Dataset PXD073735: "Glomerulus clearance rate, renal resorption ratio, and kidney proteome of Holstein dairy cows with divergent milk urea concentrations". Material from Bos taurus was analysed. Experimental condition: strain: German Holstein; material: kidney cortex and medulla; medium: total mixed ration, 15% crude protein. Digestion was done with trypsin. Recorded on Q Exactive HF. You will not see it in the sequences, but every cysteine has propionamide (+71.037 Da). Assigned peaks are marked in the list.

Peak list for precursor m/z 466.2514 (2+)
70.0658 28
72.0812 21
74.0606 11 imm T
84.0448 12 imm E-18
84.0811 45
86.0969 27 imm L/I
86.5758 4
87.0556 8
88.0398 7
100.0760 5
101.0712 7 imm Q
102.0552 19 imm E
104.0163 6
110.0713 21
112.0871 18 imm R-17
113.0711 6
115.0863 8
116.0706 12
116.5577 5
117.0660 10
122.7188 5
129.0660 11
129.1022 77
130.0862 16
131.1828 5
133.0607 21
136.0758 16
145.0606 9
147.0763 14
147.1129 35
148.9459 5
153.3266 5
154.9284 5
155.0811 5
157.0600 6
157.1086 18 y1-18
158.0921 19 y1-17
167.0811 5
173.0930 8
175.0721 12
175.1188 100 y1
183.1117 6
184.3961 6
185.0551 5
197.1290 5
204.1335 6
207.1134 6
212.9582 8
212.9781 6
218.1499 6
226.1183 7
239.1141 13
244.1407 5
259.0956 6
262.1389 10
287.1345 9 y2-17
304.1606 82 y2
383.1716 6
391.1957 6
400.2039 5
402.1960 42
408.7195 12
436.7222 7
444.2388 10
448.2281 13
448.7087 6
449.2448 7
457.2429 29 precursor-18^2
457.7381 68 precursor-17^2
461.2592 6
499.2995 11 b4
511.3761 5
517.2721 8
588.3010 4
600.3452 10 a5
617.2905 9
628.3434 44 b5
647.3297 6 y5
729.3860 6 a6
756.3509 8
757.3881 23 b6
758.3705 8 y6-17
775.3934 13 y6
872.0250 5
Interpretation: RQTIEER 0.95
Modifications: none; Molecular formula: C37H66N14O14; Calculated monoisotopic mass: 930.4883 Da; Mass error: -0.0 ppm; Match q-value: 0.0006; Protein: Eukaryotic translation initiation factor 3 subunit A (EIF3A, A0AAA9S6A7); Protein positions: 572-578; Species: Bos taurus; Measured neutral mass: 930.488 Da; Order not shown by the fragments: T3-I4